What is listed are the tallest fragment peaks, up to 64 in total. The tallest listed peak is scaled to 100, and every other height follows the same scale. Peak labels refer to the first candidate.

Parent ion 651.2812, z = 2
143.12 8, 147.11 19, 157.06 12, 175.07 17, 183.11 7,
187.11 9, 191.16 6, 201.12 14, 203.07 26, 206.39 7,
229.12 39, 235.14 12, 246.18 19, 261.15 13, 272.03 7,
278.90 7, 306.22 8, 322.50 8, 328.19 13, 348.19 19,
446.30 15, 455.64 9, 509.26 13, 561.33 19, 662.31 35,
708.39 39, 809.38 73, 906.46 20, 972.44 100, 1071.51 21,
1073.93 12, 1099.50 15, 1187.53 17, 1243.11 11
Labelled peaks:
147.11	y1
246.18	y2
446.30	y4
561.33	y5
708.39	y6
1099.50	y9
203.07	b2
906.46	y8-CH4SO
175.07	a2
Candidates:
  SDEDM[Oxidation]FDSIVK (confidence 0.99)
Mods: oxidation on M5 | Molecular formula: C54H84N12O23S | Calculated monoisotopic mass: 1300.5493 Da | Error: -1.1 ppm | Explained intensity: 28% | Cleavages seen: 6 of 10 | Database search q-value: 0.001
Likely also present: IDVYFNEASGGK (2+, m/z 650.31): b2 229.12, b3 328.19, y4 348.19, y7 662.31, y8 809.38, y9 972.44, y10 1071.51

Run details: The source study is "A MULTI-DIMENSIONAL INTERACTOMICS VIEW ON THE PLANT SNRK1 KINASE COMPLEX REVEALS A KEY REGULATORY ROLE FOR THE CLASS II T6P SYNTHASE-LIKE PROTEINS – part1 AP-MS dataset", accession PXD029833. The origin of the sample is Arabidopsis thaliana. The peptides result from digestion with trypsin.